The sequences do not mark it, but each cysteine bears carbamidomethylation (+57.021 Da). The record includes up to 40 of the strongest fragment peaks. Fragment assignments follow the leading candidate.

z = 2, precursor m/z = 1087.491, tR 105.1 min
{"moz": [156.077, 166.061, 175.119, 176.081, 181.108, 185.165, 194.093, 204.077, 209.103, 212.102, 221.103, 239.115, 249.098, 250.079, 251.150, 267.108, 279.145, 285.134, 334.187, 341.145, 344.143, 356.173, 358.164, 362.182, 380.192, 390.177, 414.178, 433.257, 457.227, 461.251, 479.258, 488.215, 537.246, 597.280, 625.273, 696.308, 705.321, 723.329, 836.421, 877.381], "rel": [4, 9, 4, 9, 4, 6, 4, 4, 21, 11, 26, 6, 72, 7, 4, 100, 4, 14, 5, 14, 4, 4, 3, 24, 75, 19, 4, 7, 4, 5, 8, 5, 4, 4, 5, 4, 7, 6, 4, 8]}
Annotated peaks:
mz,ion
390.177,y3
537.246,y4
877.381,y7
267.108,b2
380.192,b3
479.258,b4
723.329,b6
836.421,b7
249.098,b2-H2O
362.182,b3-H2O
461.251,b4-H2O
705.321,b6-H2O
239.115,a2
181.108,internal HA-CO
209.103,internal HA
212.102,internal PN
251.150,internal HL
285.134,internal FH
341.145,internal PNE
344.143,internal VED
356.173,internal FHA
414.178,internal EFH
457.227,internal LVED
488.215,internal PNEF
625.273,internal PNEFH
696.308,internal PNEFHA
Peptide matches:
1) EHLVEDLETGSSPNEFHAY, 90%
Calculated mass: 2172.9600 Da
Intensity explained: 82%
Bond coverage: 8 of 18
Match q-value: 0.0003
Protein: Calcium-transporting ATPase (CHLRE_02g145100v5, A0A2K3E3U6)
Location: 4-22
Measured neutral mass: 2172.967 Da
Order not fixed by the main ion series: E1-H2, E5-D6, E8-S12, P13-E15, H17-Y19

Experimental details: organism=Chlamydomonas reinhardtii. Conditions of this sample: strain: M32; genotype: wild type; material: isolated cilia. The sample was digested using trypsin. The measurements used Q Exactive HF as the mass spectrometer and HCD for fragmentation.